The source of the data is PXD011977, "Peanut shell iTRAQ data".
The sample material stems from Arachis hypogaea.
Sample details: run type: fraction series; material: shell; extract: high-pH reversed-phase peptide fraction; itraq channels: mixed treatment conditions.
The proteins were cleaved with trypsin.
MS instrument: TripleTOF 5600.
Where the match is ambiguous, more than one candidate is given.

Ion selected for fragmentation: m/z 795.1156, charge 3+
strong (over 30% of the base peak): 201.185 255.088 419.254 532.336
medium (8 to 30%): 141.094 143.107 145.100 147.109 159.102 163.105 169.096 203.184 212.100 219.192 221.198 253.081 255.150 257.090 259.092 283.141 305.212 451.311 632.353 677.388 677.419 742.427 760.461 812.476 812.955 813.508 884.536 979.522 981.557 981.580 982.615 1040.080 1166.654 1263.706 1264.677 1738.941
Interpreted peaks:
* 451.31 = y_1
* 812.48 = y_11++
* 1738.94 = y_12
* 419.25 = b_1
* 532.34 = b_2
* 760.46 = b_4
* 742.43 = b_4-H2O
* 305.21 = intact tag
Likeliest peptide: [iTRAQ8plex]-NILN[Deamidated]GTVFREPILC[Carbamidomethyl]K[iTRAQ8plex], 0.30 or [iTRAQ8plex]-NILN[Deamidated]GTVFREPIIC[Carbamidomethyl]K[iTRAQ8plex], 0.10